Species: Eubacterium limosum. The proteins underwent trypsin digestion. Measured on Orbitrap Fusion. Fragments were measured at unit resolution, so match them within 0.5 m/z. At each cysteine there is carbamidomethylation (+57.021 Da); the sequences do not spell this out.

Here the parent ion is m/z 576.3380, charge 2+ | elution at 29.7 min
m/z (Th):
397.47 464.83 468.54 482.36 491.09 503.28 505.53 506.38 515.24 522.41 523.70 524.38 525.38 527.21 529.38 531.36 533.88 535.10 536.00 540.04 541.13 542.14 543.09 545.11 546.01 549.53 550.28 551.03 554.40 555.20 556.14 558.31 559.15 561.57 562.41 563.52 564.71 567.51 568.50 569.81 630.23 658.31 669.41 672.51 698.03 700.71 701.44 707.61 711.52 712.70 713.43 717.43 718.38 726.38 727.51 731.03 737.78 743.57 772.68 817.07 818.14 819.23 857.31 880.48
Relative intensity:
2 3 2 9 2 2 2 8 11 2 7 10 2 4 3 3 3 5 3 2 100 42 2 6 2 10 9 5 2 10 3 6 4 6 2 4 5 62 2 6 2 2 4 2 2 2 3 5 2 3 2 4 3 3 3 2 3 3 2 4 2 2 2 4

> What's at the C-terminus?
Lysine, symbol K.

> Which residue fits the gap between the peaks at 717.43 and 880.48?
For a gap of 163.05, the match is tyrosine (Y), with residue mass 163.06.

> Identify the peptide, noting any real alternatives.
IGTYSVSILAK
Confidence in the match: 98%
Other candidates: -

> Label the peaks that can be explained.
m/z 531.36: y5
m/z 717.43: y7
m/z 880.48: y8
m/z 482.36: y9-H2O 2+
m/z 567.51: p-H2O 2+